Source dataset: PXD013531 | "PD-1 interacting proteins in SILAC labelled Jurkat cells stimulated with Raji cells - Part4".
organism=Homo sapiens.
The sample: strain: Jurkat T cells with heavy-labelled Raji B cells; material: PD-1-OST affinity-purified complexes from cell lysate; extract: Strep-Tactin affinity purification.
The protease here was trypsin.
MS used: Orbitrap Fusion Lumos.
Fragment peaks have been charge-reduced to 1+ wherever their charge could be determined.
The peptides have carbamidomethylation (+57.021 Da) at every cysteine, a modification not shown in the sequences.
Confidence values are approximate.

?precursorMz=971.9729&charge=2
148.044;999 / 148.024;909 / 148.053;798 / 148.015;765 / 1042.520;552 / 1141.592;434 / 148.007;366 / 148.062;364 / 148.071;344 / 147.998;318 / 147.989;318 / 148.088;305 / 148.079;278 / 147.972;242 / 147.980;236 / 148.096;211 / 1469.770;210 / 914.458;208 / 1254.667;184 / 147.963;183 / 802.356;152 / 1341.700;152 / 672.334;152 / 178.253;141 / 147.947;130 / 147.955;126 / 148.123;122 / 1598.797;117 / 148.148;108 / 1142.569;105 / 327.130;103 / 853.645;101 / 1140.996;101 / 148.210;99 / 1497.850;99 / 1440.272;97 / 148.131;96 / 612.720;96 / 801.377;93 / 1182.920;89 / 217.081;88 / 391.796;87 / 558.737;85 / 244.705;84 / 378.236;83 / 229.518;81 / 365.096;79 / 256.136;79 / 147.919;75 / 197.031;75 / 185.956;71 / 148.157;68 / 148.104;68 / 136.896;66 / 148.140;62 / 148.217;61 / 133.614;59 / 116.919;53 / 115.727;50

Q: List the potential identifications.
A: ESQEQSLVQLEATEWR(+10)
Probability correct: 99%

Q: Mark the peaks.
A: 217.081: b2 | 327.130: b3-H2O | 672.334: y5 | 801.377: y6 | 802.356: b7 | 914.458: y7 | 1042.520: y8 | 1141.592: y9 | 1142.569: b10 | 1254.667: y10 | 1341.700: y11 | 1469.770: y12 | 1598.797: y13

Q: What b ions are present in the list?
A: b2, b7 and b10.

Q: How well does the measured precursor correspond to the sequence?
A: The calculated m/z equals 971.9727; accordingly, the error equals +0.3 ppm.